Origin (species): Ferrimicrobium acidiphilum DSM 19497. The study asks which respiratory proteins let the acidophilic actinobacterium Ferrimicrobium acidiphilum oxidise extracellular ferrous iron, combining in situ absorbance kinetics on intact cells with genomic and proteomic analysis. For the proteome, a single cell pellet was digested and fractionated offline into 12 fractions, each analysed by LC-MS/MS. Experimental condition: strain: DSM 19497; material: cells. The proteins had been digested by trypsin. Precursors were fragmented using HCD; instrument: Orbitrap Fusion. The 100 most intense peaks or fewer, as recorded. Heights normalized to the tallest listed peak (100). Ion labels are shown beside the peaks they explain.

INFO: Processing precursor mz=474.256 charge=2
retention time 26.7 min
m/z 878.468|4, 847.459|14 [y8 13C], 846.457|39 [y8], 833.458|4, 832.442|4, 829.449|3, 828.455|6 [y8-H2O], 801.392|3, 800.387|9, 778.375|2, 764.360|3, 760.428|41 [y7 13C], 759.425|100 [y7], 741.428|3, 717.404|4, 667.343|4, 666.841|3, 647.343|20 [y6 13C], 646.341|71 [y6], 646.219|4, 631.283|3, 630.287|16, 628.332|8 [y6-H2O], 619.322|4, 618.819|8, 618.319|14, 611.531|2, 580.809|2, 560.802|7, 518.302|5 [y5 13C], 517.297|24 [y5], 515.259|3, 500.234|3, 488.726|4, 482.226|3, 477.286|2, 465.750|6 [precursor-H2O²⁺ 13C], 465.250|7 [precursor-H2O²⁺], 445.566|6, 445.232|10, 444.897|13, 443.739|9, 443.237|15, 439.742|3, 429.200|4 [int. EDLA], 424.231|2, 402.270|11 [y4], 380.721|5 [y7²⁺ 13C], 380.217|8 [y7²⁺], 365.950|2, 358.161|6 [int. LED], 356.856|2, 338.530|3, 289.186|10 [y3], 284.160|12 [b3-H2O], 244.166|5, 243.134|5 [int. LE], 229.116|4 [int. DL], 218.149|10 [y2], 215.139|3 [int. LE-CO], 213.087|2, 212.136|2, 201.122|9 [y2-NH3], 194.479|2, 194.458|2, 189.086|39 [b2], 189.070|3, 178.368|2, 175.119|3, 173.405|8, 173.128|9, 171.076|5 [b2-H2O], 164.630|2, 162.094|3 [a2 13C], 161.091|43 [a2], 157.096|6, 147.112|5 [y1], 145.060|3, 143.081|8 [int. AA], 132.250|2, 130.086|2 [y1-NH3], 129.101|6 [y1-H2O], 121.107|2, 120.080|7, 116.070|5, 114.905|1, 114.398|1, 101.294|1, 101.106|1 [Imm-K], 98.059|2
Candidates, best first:
#1 TSLEDLAAK (0.99)
Modifications: none; Molecular formula: C40H70N10O16; Calculated mass: 946.4971 Da; Bonds covered: 8 of 8; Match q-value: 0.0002; Organism: Ferrimicrobium acidiphilum; Neutral mass: 946.497 Da; Order not fixed by the main ion series: none